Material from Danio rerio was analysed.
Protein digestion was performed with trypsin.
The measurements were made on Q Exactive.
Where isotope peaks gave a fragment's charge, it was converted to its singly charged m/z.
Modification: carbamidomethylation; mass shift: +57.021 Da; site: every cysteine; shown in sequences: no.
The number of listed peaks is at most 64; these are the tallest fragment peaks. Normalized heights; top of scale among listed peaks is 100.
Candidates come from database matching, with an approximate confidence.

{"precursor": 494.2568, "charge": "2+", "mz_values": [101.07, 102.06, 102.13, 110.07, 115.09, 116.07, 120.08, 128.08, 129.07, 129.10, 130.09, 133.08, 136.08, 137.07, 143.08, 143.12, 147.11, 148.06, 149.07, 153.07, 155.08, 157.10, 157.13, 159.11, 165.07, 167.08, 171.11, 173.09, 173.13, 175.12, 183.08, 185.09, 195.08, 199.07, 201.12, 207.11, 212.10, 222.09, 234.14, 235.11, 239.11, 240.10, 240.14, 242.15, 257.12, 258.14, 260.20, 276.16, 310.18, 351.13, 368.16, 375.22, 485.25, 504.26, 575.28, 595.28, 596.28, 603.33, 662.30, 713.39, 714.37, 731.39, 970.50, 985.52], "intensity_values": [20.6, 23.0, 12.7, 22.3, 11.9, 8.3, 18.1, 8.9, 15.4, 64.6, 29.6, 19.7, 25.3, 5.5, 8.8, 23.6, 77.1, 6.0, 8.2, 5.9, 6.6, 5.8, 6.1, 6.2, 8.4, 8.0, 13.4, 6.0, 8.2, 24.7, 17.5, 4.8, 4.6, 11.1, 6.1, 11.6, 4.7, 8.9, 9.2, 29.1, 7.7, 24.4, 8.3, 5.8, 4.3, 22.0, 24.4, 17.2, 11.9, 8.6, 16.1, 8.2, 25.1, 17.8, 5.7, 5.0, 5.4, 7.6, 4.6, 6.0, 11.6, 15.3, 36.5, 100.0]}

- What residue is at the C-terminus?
  Lysine [K].

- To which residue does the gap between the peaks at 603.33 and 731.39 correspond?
  A gap of 128.06 fits glutamine (Q), residue mass 128.06.

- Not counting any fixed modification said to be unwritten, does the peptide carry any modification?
  No, none to report.

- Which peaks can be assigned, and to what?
  147.11 -> y1, 276.16 -> y2, 375.22 -> y3, 504.26 -> y4, 603.33 -> y5, 731.39 -> y6, 257.12 -> b2, 129.10 -> y1-H2O, 130.09 -> y1-NH3, 258.14 -> y2-H2O, 713.39 -> y6-H2O, 714.37 -> y6-NH3, 239.11 -> b2-H2O, 240.10 -> b2-NH3, 368.16 -> b3-NH3, 595.28 -> b5-H2O, 596.28 -> b5-NH3, 101.07 -> a1, 485.25 -> prec-H2O 2+, 102.06 -> imm E

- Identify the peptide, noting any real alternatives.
  QQQVEVEK - near certain, 99%

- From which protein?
  ATP-dependent clpX-like chaperone, mitochondrial (clpxa, A0A8M9QBU1), residues 200 to 207.